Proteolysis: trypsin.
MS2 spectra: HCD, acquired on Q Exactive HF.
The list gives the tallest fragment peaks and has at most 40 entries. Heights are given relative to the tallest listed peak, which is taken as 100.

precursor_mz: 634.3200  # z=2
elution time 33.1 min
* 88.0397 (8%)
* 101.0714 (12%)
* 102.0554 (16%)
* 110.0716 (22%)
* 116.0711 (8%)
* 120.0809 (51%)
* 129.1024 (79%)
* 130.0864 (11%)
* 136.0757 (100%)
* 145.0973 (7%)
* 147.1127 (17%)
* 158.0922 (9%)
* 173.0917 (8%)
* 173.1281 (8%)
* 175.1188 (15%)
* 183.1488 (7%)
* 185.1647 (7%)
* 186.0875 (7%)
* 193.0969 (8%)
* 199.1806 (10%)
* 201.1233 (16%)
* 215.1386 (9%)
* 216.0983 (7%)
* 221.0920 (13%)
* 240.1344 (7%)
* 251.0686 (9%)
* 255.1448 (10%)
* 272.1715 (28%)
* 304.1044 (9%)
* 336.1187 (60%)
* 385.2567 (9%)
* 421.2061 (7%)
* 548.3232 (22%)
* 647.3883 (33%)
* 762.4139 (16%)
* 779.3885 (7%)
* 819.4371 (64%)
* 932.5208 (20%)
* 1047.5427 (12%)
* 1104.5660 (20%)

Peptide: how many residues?
11 residues in total.

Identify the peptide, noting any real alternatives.
* YGDLGDVYIPR	firm

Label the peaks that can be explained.
175.1188 is y1, 272.1715 is y2, 385.2567 is y3, 548.3232 is y4, 647.3883 is y5, 762.4139 is y6, 819.4371 is y7, 932.5208 is y8, 1047.5427 is y9, 1104.5660 is y10, 221.0920 is b2, 336.1187 is b3, 158.0922 is y1-NH3, 255.1448 is y2-NH3, 193.0969 is a2, 88.0397 is D immonium, 136.0757 is Y immonium

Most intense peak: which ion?
Identity of m/z 136.0757: Y immonium - the immonium ion of tyrosine.